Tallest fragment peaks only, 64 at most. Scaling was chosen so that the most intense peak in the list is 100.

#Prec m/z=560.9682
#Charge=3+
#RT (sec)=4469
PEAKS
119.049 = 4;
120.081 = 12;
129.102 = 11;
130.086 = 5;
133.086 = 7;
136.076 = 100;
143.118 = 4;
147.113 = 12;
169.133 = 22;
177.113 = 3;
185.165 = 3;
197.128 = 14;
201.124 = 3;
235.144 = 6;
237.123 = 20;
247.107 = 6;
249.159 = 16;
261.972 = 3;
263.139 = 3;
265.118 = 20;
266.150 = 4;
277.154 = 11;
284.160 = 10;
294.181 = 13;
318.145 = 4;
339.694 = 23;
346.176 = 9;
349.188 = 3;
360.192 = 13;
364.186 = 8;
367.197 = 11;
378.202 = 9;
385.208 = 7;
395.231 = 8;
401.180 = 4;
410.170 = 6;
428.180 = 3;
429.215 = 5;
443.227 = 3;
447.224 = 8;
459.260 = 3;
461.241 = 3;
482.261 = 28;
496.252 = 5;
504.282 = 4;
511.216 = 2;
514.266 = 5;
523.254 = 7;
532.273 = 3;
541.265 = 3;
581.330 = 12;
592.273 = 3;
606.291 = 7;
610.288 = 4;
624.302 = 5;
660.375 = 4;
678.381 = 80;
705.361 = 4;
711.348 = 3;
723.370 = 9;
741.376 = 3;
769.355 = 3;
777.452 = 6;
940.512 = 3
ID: LYTYVTYVPVSTFK (confidence 0.99)
Share of listed intensity explained: 83%; Bond coverage: 11 of 13; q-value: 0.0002; Protein's organism: Drosophila melanogaster; Observed mass: 1679.883 Da; Residues the ladder does not order: L1-Y2, V5-T6
Peak labels: {"120.081": "Imm-F", "129.102": "y1-H2O", "130.086": "y1-NH3", "136.076": "Imm-Y", "147.113": "y1", "169.133": "int VP-CO", "197.128": "int VP", "201.124": "int VT", "235.144": "int YV-CO", "237.123": "int YT-CO", "247.107": "int YT-H2O", "249.159": "a2", "263.139": "int YV", "265.118": "int YT", "266.150": "int PVS-H2O", "277.154": "b2", "284.160": "int PVS", "294.181": "y2", "339.694": "y6(2+)", "346.176": "int TYV-H2O", "360.192": "b3-H2O", "364.186": "int TYV", "378.202": "b3", "385.208": "int PVST", "395.231": "y3", "410.170": "int YTY-H2O", "428.180": "int YTY", "459.260": "int YVPV", "461.241": "int TYVP", "482.261": "y4", "523.254": "b4-H2O", "532.273": "int PVSTF", "541.265": "b4", "581.330": "y5", "660.375": "y6-H2O", "678.381": "y6", "723.370": "b6-H2O", "741.376": "b6", "777.452": "y7", "940.512": "y8"}

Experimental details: The sample is from Drosophila melanogaster. Cleaved with trypsin. Which instrument and fragmentation? Q Exactive and HCD.